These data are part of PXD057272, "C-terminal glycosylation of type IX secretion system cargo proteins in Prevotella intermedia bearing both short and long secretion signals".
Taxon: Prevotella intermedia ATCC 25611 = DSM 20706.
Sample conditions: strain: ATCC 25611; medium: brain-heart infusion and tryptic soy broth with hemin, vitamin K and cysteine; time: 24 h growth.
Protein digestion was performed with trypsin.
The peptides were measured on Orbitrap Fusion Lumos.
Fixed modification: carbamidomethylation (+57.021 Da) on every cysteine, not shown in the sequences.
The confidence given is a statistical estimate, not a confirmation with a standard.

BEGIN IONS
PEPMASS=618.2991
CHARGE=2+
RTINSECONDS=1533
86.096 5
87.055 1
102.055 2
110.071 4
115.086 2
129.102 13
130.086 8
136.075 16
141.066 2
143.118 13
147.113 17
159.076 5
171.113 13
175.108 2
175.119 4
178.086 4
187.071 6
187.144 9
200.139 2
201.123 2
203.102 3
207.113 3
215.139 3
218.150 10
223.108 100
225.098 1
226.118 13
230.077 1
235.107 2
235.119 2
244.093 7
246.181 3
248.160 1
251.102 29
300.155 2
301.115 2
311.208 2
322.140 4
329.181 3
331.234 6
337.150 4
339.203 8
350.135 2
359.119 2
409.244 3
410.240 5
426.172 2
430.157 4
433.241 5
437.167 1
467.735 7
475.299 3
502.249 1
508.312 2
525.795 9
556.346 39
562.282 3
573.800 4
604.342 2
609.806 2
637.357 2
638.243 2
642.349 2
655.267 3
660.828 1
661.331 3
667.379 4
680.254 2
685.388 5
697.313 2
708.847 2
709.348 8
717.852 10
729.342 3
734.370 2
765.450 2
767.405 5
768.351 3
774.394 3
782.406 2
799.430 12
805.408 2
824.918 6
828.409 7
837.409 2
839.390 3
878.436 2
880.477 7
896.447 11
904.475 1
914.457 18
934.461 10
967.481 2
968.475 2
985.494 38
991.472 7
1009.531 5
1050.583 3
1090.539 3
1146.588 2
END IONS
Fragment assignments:
223.11: a2
556.35: y5
985.49: y9
251.10: b2
914.46: y8
147.11: y1
136.08: imm(Y)
129.10: y1-H2O
226.12: int(PQ)
799.43: y7
896.45: y8-H2O
218.15: y2
339.20: int(PQI)
130.09: y1-NH3
331.23: y3
86.10: imm(L/I)
410.24: int(PQIA)
685.39: y6
322.14: b3
430.16: int(ADNE)
667.38: y6-H2O
207.11: int(YA-CO)
201.12: y2-NH3
968.48: y9-NH3
359.12: int(DNE)
301.12: int(ADN)
782.41: y7-NH3
102.06: imm(E)
200.14: y2-H2O
350.14: int(YAD)
967.48: y9-H2O
680.25: b6
235.11: int(YA)
230.08: int(DN)
87.06: imm(N)
437.17: b4
Assignment: SYADNEPQIAK
Conf.: firm
Alternative assignments: -
Molecular formula: C53H82N14O20
Monoisotopic mass: 1234.5830 Da
Error: +0.5 ppm
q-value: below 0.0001
Protein match: DNA gyrase subunit B (gyrB, A0A1P8JI35)
Location: 304-314
Species: Prevotella intermedia
Residues whose order the peaks leave open: S1-Y2, P7-Q8
Another precursor seems to contribute: GEGLDKEVYVK (2+), giving b2 187.07, b3 244.09, y2 246.18, y3 409.24, y4 508.31, y5 637.36, b7 729.34, y6 765.45, b8 828.41, y7 880.48, b9 991.47, y9 1050.58, b10 1090.54